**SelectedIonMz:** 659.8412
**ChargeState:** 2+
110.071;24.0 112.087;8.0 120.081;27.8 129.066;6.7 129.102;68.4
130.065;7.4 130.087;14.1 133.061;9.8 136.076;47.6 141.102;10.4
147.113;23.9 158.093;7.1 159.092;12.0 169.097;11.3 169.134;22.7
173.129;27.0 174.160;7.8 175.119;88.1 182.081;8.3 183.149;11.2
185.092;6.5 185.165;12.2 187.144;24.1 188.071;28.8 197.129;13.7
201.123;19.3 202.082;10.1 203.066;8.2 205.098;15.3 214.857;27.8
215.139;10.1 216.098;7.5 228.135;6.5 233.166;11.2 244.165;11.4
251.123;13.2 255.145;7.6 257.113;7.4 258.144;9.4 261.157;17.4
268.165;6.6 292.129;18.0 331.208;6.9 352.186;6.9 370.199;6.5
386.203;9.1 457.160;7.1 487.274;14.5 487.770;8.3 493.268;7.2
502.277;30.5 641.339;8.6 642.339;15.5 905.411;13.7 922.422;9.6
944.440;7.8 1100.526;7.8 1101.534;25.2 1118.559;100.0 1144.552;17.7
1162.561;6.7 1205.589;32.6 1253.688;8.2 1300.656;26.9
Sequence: LSPVAEEFRDR
Conf.: good, 90%
Mods: none
Elemental formula: C57H91N17O19
Calculated mass: 1317.6677 Da
Precursor mass error: +0.1 ppm
Matched intensity: 34%
Cleavages seen: 3 of 10
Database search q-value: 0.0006
Stretches of unproven order: P3-D10
Fragment assignments:
* 112.087 = immonium R-NH3
* 120.081 = immonium F
* 158.093 = y1-NH3
* 173.129 = a2
* 175.119 = y1
* 201.123 = b2
* 268.165 = internal PVA
* 905.411 = y7-NH3
* 1101.534 = y9-NH3
* 1118.559 = y9
* 1144.552 = b10
* 1205.589 = y10

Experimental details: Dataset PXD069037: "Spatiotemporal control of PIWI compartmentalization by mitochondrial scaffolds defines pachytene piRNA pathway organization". Material from Mus musculus was analysed. The sample: material: testis; genotype: wild type; time: adult; extract: immunoprecipitate. The proteins underwent trypsin digestion. Which instrument? Q Exactive. The software merged each recognised isotope cluster into one peak at charge 1.